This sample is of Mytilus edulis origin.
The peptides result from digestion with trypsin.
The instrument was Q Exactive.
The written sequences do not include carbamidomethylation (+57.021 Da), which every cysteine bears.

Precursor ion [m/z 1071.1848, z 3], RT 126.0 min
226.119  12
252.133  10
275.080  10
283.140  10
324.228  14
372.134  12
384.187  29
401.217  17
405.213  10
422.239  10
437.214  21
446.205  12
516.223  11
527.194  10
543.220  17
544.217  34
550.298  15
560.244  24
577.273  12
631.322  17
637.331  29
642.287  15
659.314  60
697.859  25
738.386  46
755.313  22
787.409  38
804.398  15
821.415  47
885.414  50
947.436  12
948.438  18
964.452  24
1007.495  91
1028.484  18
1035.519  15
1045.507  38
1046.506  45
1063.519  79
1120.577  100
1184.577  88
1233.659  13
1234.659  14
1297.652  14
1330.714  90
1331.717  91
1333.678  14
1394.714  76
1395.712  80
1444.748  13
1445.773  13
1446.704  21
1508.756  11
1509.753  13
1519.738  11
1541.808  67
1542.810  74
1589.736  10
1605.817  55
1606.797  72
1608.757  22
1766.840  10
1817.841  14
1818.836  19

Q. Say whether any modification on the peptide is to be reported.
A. Yes, report oxidation on M21.

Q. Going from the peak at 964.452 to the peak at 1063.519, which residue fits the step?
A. The gap comes to 99.067. The residue that fits is valine (V), residue mass 99.068.

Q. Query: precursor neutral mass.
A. Subtract 1.00728 from the m/z and multiply the result by 3: 3210.533 Da.

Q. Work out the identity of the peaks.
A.
| m/z | ion |
|---|---|
| 437.214 | y3 +FDR |
| 550.298 | y4 +L |
| 637.331 | y5 +S |
| 738.386 | y6 +T |
| 885.414 | y7 +M[Oxidation] |
| 1184.577 | y9 +LW |
| 1297.652 | y10 +I |
| 1394.714 | y11 +P |
| 697.859 | y11^2+ |
| 1508.756 | y12 +N |
| 1605.817 | y13 +P |
| 405.213 | b3 +EFK |
| 964.452 | b8 |
| 1063.519 | b9 +V |
| 1446.704 | b13 |
| 1817.841 | b16 +CPN |
| 821.415 | y7-64 |
| 1007.495 | y8-64 |
| 1120.577 | y9-64 |
| 1233.659 | y10-64 |
| 1330.714 | y11-64 |
| 1541.808 | y13-64 |
| 947.436 | b8-17 |
| 1045.507 | b9-18 |
| 1046.506 | b9-17 |
| 1035.519 | a9 |
| 283.140 | int(PQG) |
| 324.228 | int(PIL) |
| 372.134 | int(NCP) |
| 384.187 | int(PTAN) |
| 422.239 | int(PNPI) |
| 446.205 | int(PQGY) |
| 544.217 | int(PTANC) |
| 560.244 | int(PQGYN) |
| 659.314 | int(PQGYNV) |
| 1234.659 | y10-64 isotope |
| 1331.717 | y11-64 isotope |
| 1395.712 | y11 isotope |
| 1509.753 | y12 isotope |
| 1542.810 | y13-64 isotope |
| 1818.836 | b16 isotope |

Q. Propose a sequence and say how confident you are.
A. EFKPQGYNVPTANCPNPILWM[Oxidation]TSLFDR, probability 99%

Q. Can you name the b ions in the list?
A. b3, b8, b9, b13 and b16.

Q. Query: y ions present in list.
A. y3, y4, y5, y6, y7, y9, y10, y11, y12 and y13.